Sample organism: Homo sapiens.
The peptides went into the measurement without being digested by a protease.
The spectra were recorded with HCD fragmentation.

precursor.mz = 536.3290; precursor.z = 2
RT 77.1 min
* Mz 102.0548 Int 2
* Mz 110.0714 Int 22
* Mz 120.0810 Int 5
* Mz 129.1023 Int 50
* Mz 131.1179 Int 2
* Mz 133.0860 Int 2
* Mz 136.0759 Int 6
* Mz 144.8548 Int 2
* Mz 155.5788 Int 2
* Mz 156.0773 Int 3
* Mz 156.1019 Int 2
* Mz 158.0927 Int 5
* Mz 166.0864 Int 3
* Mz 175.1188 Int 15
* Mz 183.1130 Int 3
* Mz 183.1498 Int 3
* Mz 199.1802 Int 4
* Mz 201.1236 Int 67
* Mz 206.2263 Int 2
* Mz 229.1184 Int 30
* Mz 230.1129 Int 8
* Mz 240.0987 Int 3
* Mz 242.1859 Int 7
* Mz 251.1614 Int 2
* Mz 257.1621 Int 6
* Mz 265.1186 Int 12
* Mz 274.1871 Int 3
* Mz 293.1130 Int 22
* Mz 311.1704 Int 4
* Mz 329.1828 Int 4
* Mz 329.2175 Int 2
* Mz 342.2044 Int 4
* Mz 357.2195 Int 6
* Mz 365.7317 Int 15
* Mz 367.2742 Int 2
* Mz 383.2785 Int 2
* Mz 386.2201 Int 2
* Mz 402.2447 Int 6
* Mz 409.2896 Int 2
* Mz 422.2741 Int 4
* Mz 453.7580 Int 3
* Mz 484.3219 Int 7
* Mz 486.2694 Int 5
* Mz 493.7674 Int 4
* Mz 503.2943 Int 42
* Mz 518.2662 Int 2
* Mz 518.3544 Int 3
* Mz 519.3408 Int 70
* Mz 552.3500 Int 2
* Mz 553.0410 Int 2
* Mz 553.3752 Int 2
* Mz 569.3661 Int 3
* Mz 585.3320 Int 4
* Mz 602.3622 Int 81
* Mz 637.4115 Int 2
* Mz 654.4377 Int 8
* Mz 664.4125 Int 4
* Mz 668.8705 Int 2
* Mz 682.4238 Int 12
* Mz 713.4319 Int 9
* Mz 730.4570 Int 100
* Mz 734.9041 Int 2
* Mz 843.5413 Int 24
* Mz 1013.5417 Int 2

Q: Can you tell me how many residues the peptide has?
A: Residue count: 9.

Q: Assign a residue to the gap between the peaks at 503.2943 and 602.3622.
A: The peaks are 99.0679 apart, matching valine (V) with residue mass 99.0684.

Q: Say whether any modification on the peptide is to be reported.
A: No modification to report.

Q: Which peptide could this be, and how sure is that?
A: DLIKVTQVR
P(correct): 99%

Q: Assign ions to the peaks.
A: y1-NH3+ = 158.0927, y1+ = 175.1188, a2+ = 201.1236, b2+ = 229.1184, int. TQ = 230.1129, int. IK = 242.1859, y2-NH3+ = 257.1621, y2+ = 274.1871, int. VTQ-H2O = 311.1704, int. VTQ = 329.1828, int. KVT = 329.2175, b3+ = 342.2044, y6-NH3++ = 357.2195, y6++ = 365.7317, y3+ = 402.2447, y7++ = 422.2741, y4-NH3+ = 486.2694, y4+ = 503.2943, b5+ = 569.3661, y5-NH3+ = 585.3320, y5+ = 602.3622, y6-NH3+ = 713.4319, y6+ = 730.4570, y7+ = 843.5413

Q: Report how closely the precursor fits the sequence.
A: The computed m/z is 536.3297; the error is therefore -1.3 ppm.